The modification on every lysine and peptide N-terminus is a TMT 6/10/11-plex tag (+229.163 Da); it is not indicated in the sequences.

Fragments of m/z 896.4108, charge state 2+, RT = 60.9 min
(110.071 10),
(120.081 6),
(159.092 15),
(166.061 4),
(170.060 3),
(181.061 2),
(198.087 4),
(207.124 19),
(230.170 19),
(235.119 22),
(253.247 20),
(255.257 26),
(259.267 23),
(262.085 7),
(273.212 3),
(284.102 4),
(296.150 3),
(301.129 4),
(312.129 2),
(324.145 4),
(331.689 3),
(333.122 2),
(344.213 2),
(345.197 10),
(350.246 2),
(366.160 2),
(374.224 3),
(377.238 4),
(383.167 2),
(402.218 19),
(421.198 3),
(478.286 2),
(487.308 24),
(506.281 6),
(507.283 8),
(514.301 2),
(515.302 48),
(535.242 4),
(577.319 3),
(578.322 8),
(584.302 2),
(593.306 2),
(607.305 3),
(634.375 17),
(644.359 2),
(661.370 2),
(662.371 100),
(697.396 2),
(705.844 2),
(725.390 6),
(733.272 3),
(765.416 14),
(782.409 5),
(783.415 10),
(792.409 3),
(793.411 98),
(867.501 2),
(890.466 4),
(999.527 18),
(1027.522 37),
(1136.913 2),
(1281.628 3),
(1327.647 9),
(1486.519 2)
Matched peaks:
b1 +D	345.197
b2 +G	402.218
b3 +I	515.302
b4 +F	662.371
b5 +M	793.411
b6 +P	890.466
b7 +H	1027.522
b8 2+ +W	607.305
b9 +N	1327.647
b4-H2O	644.359
a2	374.224
a3	487.308
a4	634.375
a5	765.416
a7	999.527
internal PH-CO	207.124
internal PH	235.119
internal NM(ox)	262.085
internal HW-CO	296.150
internal WN	301.129
internal HW	324.145
internal M(ox)NA	333.122
internal MPH	366.160
internal PHW	421.198
internal PHWN	535.242
immonium H	110.071
immonium F	120.081
immonium W	159.092
intact tag	230.170
Match: DGIFMPHWNM(ox)NAN [confident]
Modifications: oxidation on M10; Formula: C76[13C]4H115N20[15N]O22S2; Calculated monoisotopic mass: 1790.8072 Da; Error: -0.1 ppm; Share of listed intensity explained: 75%; Backbone bonds with an ion: 9 of 12; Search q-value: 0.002; Taxon: Pisum sativum; Cleavage: one end was not made by the enzyme; Order taken from the database: M10-N13

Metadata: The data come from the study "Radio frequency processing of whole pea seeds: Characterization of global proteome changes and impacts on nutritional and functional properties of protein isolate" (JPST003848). Sample species: Lathyrus oleraceus subsp. oleraceus. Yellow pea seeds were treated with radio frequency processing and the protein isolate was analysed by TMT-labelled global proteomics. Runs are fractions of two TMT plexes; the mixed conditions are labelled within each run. Sample details: material: seed protein isolate. Cleaved with trypsin. The experiment used Q Exactive as its mass spectrometer.